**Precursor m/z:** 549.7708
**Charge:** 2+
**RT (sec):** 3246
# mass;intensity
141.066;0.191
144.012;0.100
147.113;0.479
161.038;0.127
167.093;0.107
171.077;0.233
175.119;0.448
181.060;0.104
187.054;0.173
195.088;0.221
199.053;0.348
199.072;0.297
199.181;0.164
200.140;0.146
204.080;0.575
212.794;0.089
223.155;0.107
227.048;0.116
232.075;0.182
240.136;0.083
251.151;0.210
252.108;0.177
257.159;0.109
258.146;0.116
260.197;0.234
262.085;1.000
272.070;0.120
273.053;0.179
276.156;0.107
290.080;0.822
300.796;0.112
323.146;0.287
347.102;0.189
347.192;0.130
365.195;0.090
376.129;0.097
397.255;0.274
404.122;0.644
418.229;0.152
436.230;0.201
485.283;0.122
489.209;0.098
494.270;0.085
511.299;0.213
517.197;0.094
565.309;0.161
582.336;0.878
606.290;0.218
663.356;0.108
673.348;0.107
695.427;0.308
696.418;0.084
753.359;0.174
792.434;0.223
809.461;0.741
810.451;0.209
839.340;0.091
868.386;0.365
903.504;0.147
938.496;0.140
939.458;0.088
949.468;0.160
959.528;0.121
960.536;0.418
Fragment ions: 147.113 y1 | 260.197 y2 | 397.255 y3 | 511.299 y4 | 582.336 y5 | 695.427 y6 | 809.461 y7 | 938.496 y8 | 290.080 b2 | 404.122 b3 | 839.340 b7 | 494.270 y4-NH3 | 565.309 y5-NH3 | 792.434 y7-NH3 | 272.070 b2-H2O | 262.085 a2 | 376.129 a3 | 223.155 internal HL-CO | 251.151 internal HL | 252.108 internal NH | 323.146 internal ANH | 365.195 internal NHL | 436.230 internal IANH
Leading candidate: C[Carbamidomethyl]ENIANHLK
Probability correct: 0.99
Modifications: carbamidomethylation on C1; Chemical formula: C45H75N15O15S; Calculated monoisotopic mass: 1097.5288 Da; Mass error: -1.6 ppm; Cleavages seen: 8 of 8; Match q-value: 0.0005; Protein match: Catalase (Cat, P04762); Peptide ends: one end was not made by the enzyme; Residues whose order the peaks leave open: none

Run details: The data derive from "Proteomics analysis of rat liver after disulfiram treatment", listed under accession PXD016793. The sample was taken from Rattus norvegicus. Digestion enzyme: trypsin. The instrument in this experiment was Q Exactive; ions were fragmented by HCD.